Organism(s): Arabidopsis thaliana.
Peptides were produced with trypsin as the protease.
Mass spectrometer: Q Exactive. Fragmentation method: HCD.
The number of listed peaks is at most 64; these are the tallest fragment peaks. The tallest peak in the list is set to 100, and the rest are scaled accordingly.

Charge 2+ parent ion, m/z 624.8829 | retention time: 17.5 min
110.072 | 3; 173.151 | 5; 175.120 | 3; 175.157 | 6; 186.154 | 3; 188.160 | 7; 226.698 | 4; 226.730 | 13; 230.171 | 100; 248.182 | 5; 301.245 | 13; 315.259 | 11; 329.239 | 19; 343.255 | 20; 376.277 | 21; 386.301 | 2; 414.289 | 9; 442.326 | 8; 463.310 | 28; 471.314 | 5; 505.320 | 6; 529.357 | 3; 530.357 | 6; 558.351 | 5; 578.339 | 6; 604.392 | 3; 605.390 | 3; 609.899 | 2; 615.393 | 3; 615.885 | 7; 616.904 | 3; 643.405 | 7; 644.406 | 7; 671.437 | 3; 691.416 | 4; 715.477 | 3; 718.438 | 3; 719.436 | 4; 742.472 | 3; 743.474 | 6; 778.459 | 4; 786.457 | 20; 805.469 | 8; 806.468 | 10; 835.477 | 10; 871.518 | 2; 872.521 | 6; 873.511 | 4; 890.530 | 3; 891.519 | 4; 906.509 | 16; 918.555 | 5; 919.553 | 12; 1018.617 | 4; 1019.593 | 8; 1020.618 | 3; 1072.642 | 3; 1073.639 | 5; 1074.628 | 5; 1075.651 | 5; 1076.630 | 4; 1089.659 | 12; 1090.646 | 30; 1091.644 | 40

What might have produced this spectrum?
(tmt)-LAGSLDSK(tmt), probability 0.90

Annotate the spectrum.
[(230.171, "tag ion"), (315.259, "a1"), (343.255, "b1"), (376.277, "y1"), (386.301, "a2"), (414.289, "b2"), (463.310, "y2"), (471.314, "b3"), (530.357, "a4"), (558.351, "b4"), (578.339, "y3"), (615.885, "p-H2O 2+"), (671.437, "b5"), (691.416, "y4"), (778.459, "y5"), (786.457, "b6"), (835.477, "y6"), (873.511, "b7"), (906.509, "y7")]
Probably mixed in: (tmt)-VLSNVEK(tmt) [z=2] - b2 442.326, y2 505.320, b3 529.357, y3 604.392, b4 643.405, y4 718.438, b5 742.472, y5 805.469, b6 871.518, y6 918.555